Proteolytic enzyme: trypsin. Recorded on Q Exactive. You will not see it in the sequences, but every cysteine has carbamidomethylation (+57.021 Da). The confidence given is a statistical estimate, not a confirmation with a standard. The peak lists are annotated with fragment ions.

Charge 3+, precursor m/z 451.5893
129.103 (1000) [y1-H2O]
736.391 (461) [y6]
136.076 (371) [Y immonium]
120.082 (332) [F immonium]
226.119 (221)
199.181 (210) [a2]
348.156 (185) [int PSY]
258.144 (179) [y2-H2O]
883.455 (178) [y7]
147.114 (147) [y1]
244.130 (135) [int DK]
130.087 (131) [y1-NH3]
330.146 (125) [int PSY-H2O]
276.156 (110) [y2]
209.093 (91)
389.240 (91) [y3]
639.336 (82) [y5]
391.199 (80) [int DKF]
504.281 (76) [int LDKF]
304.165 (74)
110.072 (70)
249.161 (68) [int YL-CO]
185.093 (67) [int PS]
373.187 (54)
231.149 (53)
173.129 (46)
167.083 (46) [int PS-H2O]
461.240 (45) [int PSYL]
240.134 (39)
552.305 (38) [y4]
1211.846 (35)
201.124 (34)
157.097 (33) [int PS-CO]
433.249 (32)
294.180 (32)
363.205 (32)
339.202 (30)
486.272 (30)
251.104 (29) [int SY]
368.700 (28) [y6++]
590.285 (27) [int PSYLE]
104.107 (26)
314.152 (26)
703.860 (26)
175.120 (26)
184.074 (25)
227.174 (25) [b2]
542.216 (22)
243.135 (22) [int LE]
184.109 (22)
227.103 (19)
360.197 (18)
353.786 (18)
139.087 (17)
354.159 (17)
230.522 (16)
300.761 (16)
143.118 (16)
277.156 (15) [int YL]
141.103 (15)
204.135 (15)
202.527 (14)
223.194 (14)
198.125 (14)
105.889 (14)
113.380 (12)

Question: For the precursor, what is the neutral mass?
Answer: From (m/z − 1.00728) × 3 we get 1351.746 Da.

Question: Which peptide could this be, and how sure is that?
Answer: LLDKFPSYLEK
Confidence: 0.99

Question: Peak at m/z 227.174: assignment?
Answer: Peak m/z 227.174 -> b2: the first 2 residues (LL), charge 1+.

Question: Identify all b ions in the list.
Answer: b2.

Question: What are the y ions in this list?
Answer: y1, y2, y3, y4, y5, y6 and y7.